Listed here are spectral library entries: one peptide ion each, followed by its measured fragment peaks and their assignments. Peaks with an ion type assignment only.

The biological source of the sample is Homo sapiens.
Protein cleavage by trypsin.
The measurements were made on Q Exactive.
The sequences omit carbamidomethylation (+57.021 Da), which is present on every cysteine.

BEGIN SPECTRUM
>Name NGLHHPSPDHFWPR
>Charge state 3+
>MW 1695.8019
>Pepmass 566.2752
ProductMz  Height (%) Ion
--------------------------------
110.072    9          immonium H
235.120    5          internal-HP
251.151    9          internal-LH
272.172    6          y(2)
275.126    9          internal-HH
405.188    4          b(4)-NH3
422.216    8          b(4)
458.253    21         y(3)
534.234    5          internal-PSPDH
542.250    6          b(5)-NH3
559.275    16         b(5)
605.322    55         y(4)
681.304    6          internal-PSPDHF
725.351    6          b(7)-H2O
742.380    79         y(5)
857.408    20         y(6)
936.446    9          y(7)-H2O
938.420    7          b(9)-NH3
954.459    86         y(7)
1023.483   17         y(8)-H2O
1041.489   11         y(8)
1120.536   20         y(9)-H2O
1138.547   100        y(9)
1257.598   12         y(10)-H2O
1275.613   10         y(10)
END SPECTRUM
Probability correct: 99%